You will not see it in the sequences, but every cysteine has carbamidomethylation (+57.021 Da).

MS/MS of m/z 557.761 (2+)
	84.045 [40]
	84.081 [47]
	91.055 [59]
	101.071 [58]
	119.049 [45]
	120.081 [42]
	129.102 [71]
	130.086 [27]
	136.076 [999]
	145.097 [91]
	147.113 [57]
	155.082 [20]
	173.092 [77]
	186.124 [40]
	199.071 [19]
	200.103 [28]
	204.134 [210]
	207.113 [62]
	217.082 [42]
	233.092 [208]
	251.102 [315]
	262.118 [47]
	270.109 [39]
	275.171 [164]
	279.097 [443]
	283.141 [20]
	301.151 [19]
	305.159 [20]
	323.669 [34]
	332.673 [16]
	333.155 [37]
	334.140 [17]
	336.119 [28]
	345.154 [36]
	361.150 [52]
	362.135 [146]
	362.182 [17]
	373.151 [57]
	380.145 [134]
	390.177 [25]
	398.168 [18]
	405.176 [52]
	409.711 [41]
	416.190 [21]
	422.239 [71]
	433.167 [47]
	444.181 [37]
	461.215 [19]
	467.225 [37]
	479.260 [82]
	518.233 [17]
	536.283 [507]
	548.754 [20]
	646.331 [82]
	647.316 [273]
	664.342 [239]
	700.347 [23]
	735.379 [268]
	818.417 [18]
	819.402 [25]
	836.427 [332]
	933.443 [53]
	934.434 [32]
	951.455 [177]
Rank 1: YDTAQGGFAGK, high, 99%
Intensity explained: 85%
Bond coverage: 10 of 10
Organism: Segatella baroniae
Measured neutral mass: 1113.507 Da
Order not fixed by the main ion series: none
Ion assignments:
| m/z | ion |
|---|---|
| 84.045 | imm Q-NH3 |
| 84.081 | imm K-NH3 |
| 101.071 | imm Q |
| 120.081 | imm F |
| 129.102 | y(1)-H2O |
| 130.086 | y(1)-NH3 |
| 136.076 | imm Y |
| 145.097 | int. TA-CO |
| 147.113 | y(1) |
| 155.082 | int. TA-H2O |
| 173.092 | int. TA |
| 186.124 | y(2)-H2O |
| 199.071 | int. DT-H2O |
| 200.103 | int. AQ |
| 204.134 | y(2) |
| 217.082 | int. DT |
| 251.102 | a(2) |
| 262.118 | int. GGF |
| 275.171 | y(3) |
| 279.097 | b(2) |
| 283.141 | int. TAQ-H2O |
| 301.151 | int. TAQ |
| 332.673 | y(7)²⁺ |
| 333.155 | int. GGFA |
| 362.135 | b(3)-H2O |
| 380.145 | b(3) |
| 390.177 | int. QGGF |
| 409.711 | y(9)-H2O²⁺ |
| 422.239 | y(4) |
| 433.167 | b(4)-H2O |
| 467.225 | y(10)-H2O²⁺ |
| 479.260 | y(5) |
| 536.283 | y(6) |
| 548.754 | precursor-H2O²⁺ |
| 647.316 | y(7)-NH3 |
| 664.342 | y(7) |
| 735.379 | y(8) |
| 818.417 | y(9)-H2O |
| 819.402 | y(9)-NH3 |
| 836.427 | y(9) |
| 933.443 | y(10)-H2O |
| 934.434 | y(10)-NH3 |
| 951.455 | y(10) |

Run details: The sample analysed here came from Segatella baroniae B14. Sample conditions: strain: B14; material: cells; medium: M2-B. Digestion: trypsin. Acquisition: HCD on Q Exactive HF.